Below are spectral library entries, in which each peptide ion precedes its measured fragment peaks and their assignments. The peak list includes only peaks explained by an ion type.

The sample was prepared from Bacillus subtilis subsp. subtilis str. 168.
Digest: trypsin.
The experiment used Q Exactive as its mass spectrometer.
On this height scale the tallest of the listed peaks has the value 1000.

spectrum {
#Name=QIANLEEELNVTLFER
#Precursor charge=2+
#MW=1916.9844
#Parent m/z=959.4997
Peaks
(120.081,202) imm. F
(175.120,260) y1
(186.087,301) internal AN
(201.124,115) internal VT
(214.155,1000) a2
(224.140,133) b2-18
(242.150,382) b2
(295.178,117) b3-18
(296.162,156) b3-17
(299.171,127) internal IAN
(304.161,153) y2
(313.187,271) b3
(409.219,112) b4-18
(410.203,249) b4-17
(427.230,149) b4
(451.231,195) y3
(523.289,435) b5-17
(564.314,98) y4
(665.359,351) y5
(878.476,267) y7
(991.551,366) y8
(1120.609,302) y9
(1249.642,454) y10
(1360.663,130) y11-18
(1378.689,685) y11
(1491.751,154) y12
(1605.786,174) y13
(1676.852,261) y14
}
Certainty: 0.99

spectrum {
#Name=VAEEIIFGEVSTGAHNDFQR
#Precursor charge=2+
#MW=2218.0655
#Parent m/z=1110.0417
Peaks
(171.113,340) b2
(175.119,170) y1
(201.086,155) internal AE
(259.092,341) internal EE
(300.155,267) b3
(330.128,548) internal AEE
(372.175,225) internal EEI
(429.200,928) b4
(443.214,419) internal AEEI
(450.248,482) y3
(514.286,273) a5
(542.284,750) b5
(655.368,250) b6
(816.367,166) y6
(944.419,163) y8
(1045.479,275) y9
(1132.515,623) y10
(1231.580,477) y11
(1360.610,132) y12
(1417.639,1000) y13
(1564.732,896) y14
(1677.807,576) y15
}
Certainty: 0.99